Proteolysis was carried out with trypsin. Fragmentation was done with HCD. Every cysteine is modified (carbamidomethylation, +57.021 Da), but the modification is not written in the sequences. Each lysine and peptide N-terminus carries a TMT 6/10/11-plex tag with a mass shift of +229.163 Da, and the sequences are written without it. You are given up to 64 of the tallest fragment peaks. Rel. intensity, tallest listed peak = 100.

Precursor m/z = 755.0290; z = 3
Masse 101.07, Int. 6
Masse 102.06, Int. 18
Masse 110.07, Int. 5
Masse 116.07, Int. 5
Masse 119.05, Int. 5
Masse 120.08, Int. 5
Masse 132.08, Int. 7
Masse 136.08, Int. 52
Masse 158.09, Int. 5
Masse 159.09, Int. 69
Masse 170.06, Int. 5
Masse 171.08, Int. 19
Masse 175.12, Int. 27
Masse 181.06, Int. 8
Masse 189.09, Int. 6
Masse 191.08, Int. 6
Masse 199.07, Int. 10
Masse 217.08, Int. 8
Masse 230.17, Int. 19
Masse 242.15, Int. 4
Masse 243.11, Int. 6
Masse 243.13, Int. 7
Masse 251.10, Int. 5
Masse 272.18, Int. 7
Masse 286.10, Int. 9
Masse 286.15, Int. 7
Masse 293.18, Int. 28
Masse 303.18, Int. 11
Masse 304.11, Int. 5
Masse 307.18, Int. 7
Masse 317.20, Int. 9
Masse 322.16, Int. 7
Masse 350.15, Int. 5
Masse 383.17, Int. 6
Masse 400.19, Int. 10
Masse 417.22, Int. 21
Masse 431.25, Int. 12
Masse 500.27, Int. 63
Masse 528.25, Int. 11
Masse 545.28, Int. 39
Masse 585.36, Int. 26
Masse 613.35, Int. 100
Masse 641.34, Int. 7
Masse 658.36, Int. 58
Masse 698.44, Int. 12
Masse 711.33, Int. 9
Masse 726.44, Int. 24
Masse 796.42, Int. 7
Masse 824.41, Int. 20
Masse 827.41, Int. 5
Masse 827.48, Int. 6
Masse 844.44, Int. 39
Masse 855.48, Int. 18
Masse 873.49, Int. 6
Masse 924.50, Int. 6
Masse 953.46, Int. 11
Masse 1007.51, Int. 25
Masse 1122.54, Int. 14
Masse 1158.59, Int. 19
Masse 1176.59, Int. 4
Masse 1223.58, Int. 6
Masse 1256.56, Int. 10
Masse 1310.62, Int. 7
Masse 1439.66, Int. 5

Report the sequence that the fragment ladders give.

Neutral precursor mass: 2262.065 Da, from m/z 755.0290 at charge 3+.

Reading from the C-terminal end, the y series starts at water plus a proton (19.018):
y1 175.12: +156.10 = R
y2 303.18: +128.06 = Q
y3 417.22: +114.04 = N
y4 545.28: +128.06 = Q
y5 658.36: +113.08 = L/I
y6 844.44: +186.08 = W
y7 1007.51: +163.07 = Y
y8 1122.54: +115.03 = D
y9 1223.58: +101.04 = T
y10 1310.62: +87.04 = S
y11 1439.66: +129.04 = E
What is left from the last y ion to MH+: 823.41 = a gap that this step does not resolve

b ladder (N-terminus first), start = proton (1.007):
b1 317.20: +316.19 = S with the terminal +229.16
b2 431.25: +114.05 = N
b ion 711.33: +280.08 = a gap that this step does not resolve
b ion 824.41: +113.08 = L/I
b ion 953.46: +129.05 = E
b ion 1256.56: +303.10 = a gap that this step does not resolve

Result: SN[280.08]LESTDYWLQNQR, incomplete where a mass is shown. Leu and Ile weigh the same, so both are written L.

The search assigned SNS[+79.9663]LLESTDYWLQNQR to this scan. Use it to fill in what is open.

280.08 Da is S[+79.9663]L, whose residues add up to 280.082.
The whole peptide comes to 2262.052 Da, against 2262.065 measured.

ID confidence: 99%
Fragment assignments: imm Q 101.07; imm E 102.06; imm Y 136.08; y1-NH3 158.09; imm W 159.09; internal ST-H2O 171.08; y1 175.12; internal ST 189.09; internal ES-H2O 199.07; internal ES 217.08; tag ion 230.17; internal LQ 242.15; internal QN 243.11; internal LE 243.13; internal STD-H2O 286.10; y2-NH3 286.15; y2 303.18; internal STD 304.11; b1 317.20; internal YW-CO 322.16; internal YW 350.15; y3-NH3 400.19; y3 417.22; b2 431.25; b3-H3PO4 500.27; y4-NH3 528.25; y4 545.28; b4-H3PO4 613.35; y5-NH3 641.34; y5 658.36; b4 711.33; b5-H3PO4 726.44; a5 796.42; b5 824.41; y6-NH3 827.41; y6 844.44; b6-H3PO4 855.48; b6 953.46; y7 1007.51; y8 1122.54; b9-H3PO4 1158.59; y9 1223.58; b9 1256.56; y10 1310.62; y11 1439.66